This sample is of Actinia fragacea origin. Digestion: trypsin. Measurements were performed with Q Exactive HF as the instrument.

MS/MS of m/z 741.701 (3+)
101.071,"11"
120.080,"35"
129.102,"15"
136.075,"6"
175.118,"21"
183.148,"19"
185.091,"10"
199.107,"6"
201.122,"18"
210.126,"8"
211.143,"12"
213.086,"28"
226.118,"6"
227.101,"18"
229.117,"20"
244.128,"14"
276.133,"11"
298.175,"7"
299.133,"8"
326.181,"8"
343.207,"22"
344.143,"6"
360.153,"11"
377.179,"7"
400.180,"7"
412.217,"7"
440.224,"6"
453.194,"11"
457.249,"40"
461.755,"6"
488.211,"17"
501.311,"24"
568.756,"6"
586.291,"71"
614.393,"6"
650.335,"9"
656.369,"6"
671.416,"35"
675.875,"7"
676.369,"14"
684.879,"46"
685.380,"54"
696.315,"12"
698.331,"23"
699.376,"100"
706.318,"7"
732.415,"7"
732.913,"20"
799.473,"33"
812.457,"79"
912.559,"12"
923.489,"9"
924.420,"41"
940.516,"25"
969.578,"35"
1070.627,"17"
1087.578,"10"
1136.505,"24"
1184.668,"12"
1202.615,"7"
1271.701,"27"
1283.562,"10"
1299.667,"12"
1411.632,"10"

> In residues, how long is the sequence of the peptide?
Residues: 19.

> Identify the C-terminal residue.
Arginine, written R.

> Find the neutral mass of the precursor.
2222.081 Da, from (m/z − 1.00728) × 3.

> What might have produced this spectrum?
VEDKPEPEPDFQLLENPAR
Confidence: 99%

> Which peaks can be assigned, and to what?
175.118 -> y1, 343.207 -> y3, 457.249 -> y4, 586.291 -> y5, 699.376 -> y6, 812.457 -> y7, 940.516 -> y8, 1087.578 -> y9, 1202.615 -> y10, 1299.667 -> y11, 650.335 -> y11++, 229.117 -> b2, 344.143 -> b3, 698.331 -> b6, 924.420 -> b8, 1136.505 -> b10, 568.756 -> b10++, 1283.562 -> b11, 1411.632 -> b12, 706.318 -> b12++, 326.181 -> y3-NH3, 440.224 -> y4-NH3, 923.489 -> y8-NH3, 461.755 -> y8-H2O++, 201.122 -> a2, 185.091 -> int. PD-CO, 199.107 -> int. PE-CO, 213.086 -> int. PD, 227.101 -> int. PE, 244.128 -> int. DK, 276.133 -> int. FQ, 360.153 -> int. PDF, 453.194 -> int. PEPE, 488.211 -> int. PDFQ, 101.071 -> immonium Q, 120.080 -> immonium F
Probable co-eluting peptide: LPSNTGLQGIGGIVR (2+, m/z 741.42): 211.143 -> b2, 298.175 -> b3, 412.217 -> b4, 501.311 -> y5, 614.393 -> y6, 671.416 -> y7, 799.473 -> y8, 912.559 -> y9, 969.578 -> y10, 1070.627 -> y11, 1184.668 -> y12, 1271.701 -> y13